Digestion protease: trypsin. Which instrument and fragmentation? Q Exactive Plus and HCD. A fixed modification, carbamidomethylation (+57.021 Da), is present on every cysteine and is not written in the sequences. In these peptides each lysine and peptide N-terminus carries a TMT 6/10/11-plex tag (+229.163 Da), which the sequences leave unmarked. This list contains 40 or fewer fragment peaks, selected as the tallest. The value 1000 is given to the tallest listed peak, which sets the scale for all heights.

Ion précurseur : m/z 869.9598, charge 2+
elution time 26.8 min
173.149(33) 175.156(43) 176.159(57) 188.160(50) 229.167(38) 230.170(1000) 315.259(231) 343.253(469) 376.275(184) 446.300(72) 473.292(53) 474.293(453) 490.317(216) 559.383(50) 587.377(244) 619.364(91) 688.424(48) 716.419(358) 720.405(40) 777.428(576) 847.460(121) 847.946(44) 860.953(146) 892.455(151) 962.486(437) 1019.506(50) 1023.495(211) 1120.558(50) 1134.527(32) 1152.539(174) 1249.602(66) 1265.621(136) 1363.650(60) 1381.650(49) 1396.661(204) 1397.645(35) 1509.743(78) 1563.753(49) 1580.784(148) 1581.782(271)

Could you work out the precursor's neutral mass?
Neutral mass: 1737.905 Da; formula: (m/z − 1.00728) × 2.

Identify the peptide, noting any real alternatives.
LMLEMDGTENK, 99%

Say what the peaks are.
[(376.275, "y1"), (490.317, "y2"), (619.364, "y3"), (720.405, "y4"), (777.428, "y5"), (892.455, "y6"), (1023.495, "y7"), (1152.539, "y8"), (1265.621, "y9"), (1396.661, "y10"), (343.253, "b1"), (474.293, "b2"), (587.377, "b3"), (716.419, "b4"), (847.460, "b5"), (962.486, "b6"), (1019.506, "b7"), (1120.558, "b8"), (1249.602, "b9"), (1363.650, "b10"), (473.292, "y2-NH3"), (1134.527, "y8-H2O"), (315.259, "a1"), (446.300, "a2"), (559.383, "a3"), (688.424, "a4"), (860.953, "precursor-H2O^2"), (230.170, "cleaved tag")]